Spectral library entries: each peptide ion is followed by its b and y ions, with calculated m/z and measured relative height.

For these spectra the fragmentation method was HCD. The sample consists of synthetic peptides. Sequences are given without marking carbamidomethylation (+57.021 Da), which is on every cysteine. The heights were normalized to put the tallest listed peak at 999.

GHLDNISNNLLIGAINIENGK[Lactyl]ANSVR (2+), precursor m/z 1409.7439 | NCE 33
175.119	225	y1
195.088	679	b2
308.172	272	b3
361.219	100	y3
423.199	269	b4
475.262	84	y4
537.242	339	b5
546.299	159	y5
650.326	478	b6
803.437	116	y7
917.480	333	y8
965.444	74	b9
1046.522	291	y9
1078.528	356	b10
1159.607	147	y10
1191.612	160	b11
1273.650	395	y11
1304.696	91	b12
1386.734	213	y12
1457.771	105	y13
1514.792	999	y14
1627.876	513	y15
1740.960	214	y16

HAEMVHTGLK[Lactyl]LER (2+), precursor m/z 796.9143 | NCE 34
175.119	245	y1
209.103	654	b2
304.162	29	y2
338.146	297	b3
417.246	33	y3
469.186	318	b4
513.291	77	y8++
568.255	277	b5
588.795	25	b10++
617.362	62	y4
628.345	30	y10++
692.866	70	y11++
705.314	73	b6
728.385	176	y12++
730.446	42	y5
787.467	331	y6
806.361	33	b7
888.515	514	y7
976.467	23	b9
1025.574	999	y8
1124.642	385	y9
1176.583	24	b10
1255.683	353	y10
1384.725	637	y11
1418.710	62	b12
1455.762	247	y12

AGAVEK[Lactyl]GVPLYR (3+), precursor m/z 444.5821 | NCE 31
129.066	84	b2
175.119	118	y1
200.103	91	b3
274.663	253	y4++
299.171	41	b4
314.669	42	b6++
338.182	85	y2
343.179	14	b7++
428.214	44	b5
451.266	99	y3
517.287	4	y8++
548.319	999	y4
647.388	10	y5
685.352	133	b7
704.409	58	y6
784.420	114	b8
881.473	1	b9
904.525	10	y7
1033.568	2	y8

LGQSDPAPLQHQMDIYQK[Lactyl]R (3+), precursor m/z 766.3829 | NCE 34
171.113	123	b2
175.119	397	y1
299.171	150	b3
375.235	53	y2
386.203	35	b4
501.230	86	b5
503.294	87	y3
645.817	134	y9++
666.357	164	y4
709.846	58	y10++
766.388	999	y11++
779.441	259	y5
814.914	798	y12++
850.433	123	y13++
894.468	198	y6
898.959	580	y14++
956.473	35	y15++
999.989	46	y16++
1025.508	269	y7
1092.529	32	y18++
1153.567	366	y8
1290.626	466	y9
1403.674	23	b13
1418.684	122	y10
1531.769	34	y11
1628.821	97	y12

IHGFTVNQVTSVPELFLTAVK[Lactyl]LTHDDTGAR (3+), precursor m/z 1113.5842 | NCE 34
175.119	558	y1
251.150	739	b2
308.172	452	b3
404.225	746	y4
455.240	135	b4
519.252	342	y5
556.288	138	b5
593.297	122	y10++
634.279	357	y6
655.356	414	b6
678.349	107	y12++
728.873	126	y13++
769.399	271	b7
771.338	551	y7
872.386	999	y8
897.458	471	b8
985.470	825	y9
996.526	386	b9
1028.539	295	y18++
1184.606	158	b11
1185.586	802	y10
1283.674	541	b12
1284.654	952	y11
1285.677	747	y23++
1355.691	628	y12
1456.739	676	y13
1509.770	139	b14
1569.823	394	y14
1716.891	158	y15

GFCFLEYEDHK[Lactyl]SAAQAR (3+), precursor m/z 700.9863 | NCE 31
175.119	236	y1
205.097	289	b2
223.130	13	y4++
246.156	110	y2
365.128	356	b3
374.215	73	y3
445.252	116	y4
470.752	187	y8++
512.196	10	b4
516.289	156	y5
528.265	204	y9++
592.786	143	y10++
603.321	556	y6
674.318	623	y11++
738.839	763	y12++
795.381	999	y13++
803.437	336	y7
868.916	656	y14++
940.496	161	y8
963.920	13	b16++
1055.523	147	y9
1184.565	110	y10
1347.629	60	y11
1476.671	80	y12
1498.631	5	b11
1589.755	17	y13

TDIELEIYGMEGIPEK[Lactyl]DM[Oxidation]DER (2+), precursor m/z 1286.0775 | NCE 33
175.119	267	y1
304.162	956	y2
330.166	389	b3
459.209	588	b4
566.224	258	y4
572.293	184	b5
701.335	452	b6
1107.462	999	y8
1277.568	259	y10

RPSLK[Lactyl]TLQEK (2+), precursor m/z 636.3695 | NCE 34
147.113	649	y1
276.155	452	y2
327.700	90	b5++
378.224	379	b6++
404.214	107	y3
454.277	178	b4
498.795	101	b8++
517.298	170	y4
563.317	122	b9++
618.346	106	y5
654.393	313	b5
755.441	696	b6
868.525	993	b7
996.584	999	b8
1115.631	118	y9
1125.626	511	b9

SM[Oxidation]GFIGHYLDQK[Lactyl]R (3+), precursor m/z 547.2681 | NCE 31
175.119	197	y1
235.075	486	b2
292.096	143	b3
309.664	7	y4++
366.206	3	y5++
373.668	27	b7++
375.235	91	y2
439.165	34	b4
447.738	31	y6++
455.200	6	b8++
503.294	462	y3
516.267	340	y7++
544.778	312	y8++
601.320	430	y9++
609.270	12	b6
618.321	480	y4
674.854	142	y10++
703.365	999	y11++
731.405	530	y5
746.329	47	b7
776.882	34	y12++
894.468	630	y6
909.392	5	b8
1031.527	113	y7
1088.548	245	y8
1201.632	26	y9

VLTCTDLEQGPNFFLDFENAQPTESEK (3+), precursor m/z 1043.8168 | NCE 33
147.113	52	y1
213.160	107	b2
276.155	24	y2
314.207	50	b3
363.187	170	y3
492.230	64	y4
575.286	8	b5
593.278	42	y5
690.330	999	y6
803.397	58	b7
818.389	82	y7
889.426	112	y8
901.418	30	y15++
932.439	61	b8
1003.469	187	y9
1060.498	56	b9
1099.505	37	y19++
1117.519	54	b10
1132.512	124	y10
1279.580	93	y11
1328.606	31	y23++
1328.615	31	b12
1394.607	143	y12
1475.683	34	b13
1507.691	70	y13
1654.760	30	y14

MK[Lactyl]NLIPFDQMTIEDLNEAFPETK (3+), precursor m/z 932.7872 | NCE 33
147.113	67	y1
248.160	288	y2
311.166	9	y5++
332.164	240	b2
377.203	26	y3
446.207	374	b3
474.256	999	y4
559.291	540	b4
621.324	219	y5
672.375	268	b5
692.361	97	y6
821.404	53	y7
916.496	14	b7
935.447	92	y8
1031.523	15	b8
1048.531	56	y9
1159.582	20	b9
1163.558	111	y10
1292.600	177	y11
1391.670	12	b11
1405.685	73	y12
1506.732	79	y13
1637.773	18	y14
1748.823	11	b14